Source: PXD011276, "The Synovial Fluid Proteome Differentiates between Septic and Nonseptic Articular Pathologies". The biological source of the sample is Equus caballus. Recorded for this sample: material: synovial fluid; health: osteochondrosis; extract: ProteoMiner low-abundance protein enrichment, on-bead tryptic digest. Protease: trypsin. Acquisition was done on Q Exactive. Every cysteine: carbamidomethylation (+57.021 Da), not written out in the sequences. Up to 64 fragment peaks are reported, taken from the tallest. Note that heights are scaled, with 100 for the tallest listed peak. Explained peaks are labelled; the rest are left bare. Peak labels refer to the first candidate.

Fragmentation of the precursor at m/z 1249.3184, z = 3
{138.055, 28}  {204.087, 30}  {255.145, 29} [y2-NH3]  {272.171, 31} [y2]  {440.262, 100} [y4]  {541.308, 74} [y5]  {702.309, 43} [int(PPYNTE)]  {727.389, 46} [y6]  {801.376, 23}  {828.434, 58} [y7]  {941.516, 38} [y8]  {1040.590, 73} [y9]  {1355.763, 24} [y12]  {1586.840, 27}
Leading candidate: ATGVFTTLQSPGSIPPYNTEVTETTIVITWTPAPR (60%)
Measured neutral mass: 3744.933 Da